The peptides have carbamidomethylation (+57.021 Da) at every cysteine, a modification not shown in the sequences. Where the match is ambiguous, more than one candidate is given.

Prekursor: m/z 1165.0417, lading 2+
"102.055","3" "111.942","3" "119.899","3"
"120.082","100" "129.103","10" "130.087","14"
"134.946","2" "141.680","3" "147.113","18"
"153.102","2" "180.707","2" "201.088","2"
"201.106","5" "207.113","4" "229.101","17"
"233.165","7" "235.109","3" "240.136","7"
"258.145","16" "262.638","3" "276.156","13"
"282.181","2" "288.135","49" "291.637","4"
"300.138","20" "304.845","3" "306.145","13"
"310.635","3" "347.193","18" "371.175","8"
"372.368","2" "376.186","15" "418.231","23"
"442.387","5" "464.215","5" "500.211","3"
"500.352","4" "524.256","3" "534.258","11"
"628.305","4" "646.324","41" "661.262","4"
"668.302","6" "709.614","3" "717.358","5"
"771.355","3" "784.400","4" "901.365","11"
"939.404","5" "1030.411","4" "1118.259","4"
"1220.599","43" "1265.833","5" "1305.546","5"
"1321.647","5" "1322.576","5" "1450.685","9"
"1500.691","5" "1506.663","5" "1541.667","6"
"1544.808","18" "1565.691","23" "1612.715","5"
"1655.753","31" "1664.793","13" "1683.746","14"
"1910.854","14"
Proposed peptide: ASFIDMVDETPAIEAAPMAAEK and a sodium ion in place of a proton (+21.982 Da), position not fixed by the fragments 0.90
Source protein: Cytoplasmic filament protein A (cfpA, Q9RR47)
Residues: 625-646
Measured neutral mass: 2328.069 Da
Ions assigned: 120.082 (imm(F)), 288.135 (b3-H2O), 1220.599 (y12), 646.324 (y6), 1655.753 (a16), 418.231 (y4), 300.138 (int. APM), 347.193 (y3), 147.113 (y1), 229.101 (int. PM), 258.145 (y2-H2O), 376.186 (int. FID), 1683.746 (b16), 1910.854 (y18), 130.087 (y1-NH3), 306.145 (b3), 1664.793 (y16), 276.156 (y2), 534.258 (b5), 129.103 (y1-H2O), 1450.685 (y14), 371.175 (int. AAPM), 240.136 (int. AAP), 1541.667 (b14), 1612.715 (b15), 717.358 (y7), 201.106 (int. PM-CO), 1321.647 (y13), 628.305 (y6-H2O), 207.113 (int. SF-CO), 235.109 (int. SF), 102.055 (imm(E)), 282.181 (int. PAI), 201.088 (int. AE)

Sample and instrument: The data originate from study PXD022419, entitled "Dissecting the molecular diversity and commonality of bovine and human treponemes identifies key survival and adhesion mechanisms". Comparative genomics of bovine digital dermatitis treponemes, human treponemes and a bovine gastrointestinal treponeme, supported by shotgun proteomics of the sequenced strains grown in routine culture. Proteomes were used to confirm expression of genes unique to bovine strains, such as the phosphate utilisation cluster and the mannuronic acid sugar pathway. Protease used: trypsin. The instrument in this experiment was Q Exactive.